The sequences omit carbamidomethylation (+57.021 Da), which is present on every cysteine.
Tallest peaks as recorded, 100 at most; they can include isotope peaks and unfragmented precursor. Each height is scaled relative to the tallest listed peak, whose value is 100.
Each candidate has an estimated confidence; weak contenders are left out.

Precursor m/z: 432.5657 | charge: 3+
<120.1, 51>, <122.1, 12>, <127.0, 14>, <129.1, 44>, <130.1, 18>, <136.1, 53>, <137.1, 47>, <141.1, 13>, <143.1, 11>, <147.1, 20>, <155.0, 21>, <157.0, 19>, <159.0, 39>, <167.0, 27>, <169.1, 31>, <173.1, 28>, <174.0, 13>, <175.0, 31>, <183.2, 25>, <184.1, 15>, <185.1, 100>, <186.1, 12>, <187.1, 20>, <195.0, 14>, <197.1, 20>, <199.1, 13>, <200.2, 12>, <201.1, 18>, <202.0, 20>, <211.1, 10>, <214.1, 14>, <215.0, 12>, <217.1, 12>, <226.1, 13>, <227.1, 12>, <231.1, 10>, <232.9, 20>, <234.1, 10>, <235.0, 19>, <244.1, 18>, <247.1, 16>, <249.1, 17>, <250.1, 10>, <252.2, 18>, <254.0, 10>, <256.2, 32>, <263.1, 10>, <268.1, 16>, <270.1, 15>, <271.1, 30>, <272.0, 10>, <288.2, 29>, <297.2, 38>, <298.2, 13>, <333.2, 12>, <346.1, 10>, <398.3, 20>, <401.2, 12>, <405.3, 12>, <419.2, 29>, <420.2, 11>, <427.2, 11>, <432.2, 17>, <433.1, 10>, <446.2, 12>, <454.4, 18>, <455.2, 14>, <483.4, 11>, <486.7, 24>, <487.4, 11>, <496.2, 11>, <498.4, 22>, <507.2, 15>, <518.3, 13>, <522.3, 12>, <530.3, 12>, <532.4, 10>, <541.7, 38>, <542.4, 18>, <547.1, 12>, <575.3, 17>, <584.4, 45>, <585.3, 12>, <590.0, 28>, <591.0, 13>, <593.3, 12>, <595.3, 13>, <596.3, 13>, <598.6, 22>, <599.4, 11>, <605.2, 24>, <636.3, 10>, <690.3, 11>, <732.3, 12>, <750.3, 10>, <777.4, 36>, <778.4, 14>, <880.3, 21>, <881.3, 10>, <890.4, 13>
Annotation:
y1+ +R(+10.01)	185.1
y4+ +ELR(+10.01)	593.3
y4++	297.2
y6++ +SD	398.3
y8++ +SL	498.4
y9++ +S	541.7
b2+ +VN	214.1
Possible peptides: {"VNSSLSDELR(+10.01)R(+10.01)": "99%"}
Molecular formula: C39[13C]12H90N10[15N]8O20
Calculated monoisotopic mass: 1294.6744 Da
Mass error: +0.7 ppm
Matched intensity: 13%
From protein: ARF GTPase-activating protein GIT1 (GIT1, Q9Y2X7)
Position in protein: 446-456
Taxon: Homo sapiens
Stretches of unproven order: V1-N2, S4-L5, S6-D7, E8-R10

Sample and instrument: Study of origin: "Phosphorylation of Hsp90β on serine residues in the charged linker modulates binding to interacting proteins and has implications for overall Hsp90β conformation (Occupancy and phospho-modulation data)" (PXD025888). organism=Homo sapiens. For these measurements the instrument was Orbitrap Fusion. Low-resolution MS/MS; allow 0.5 m/z on fragment masses.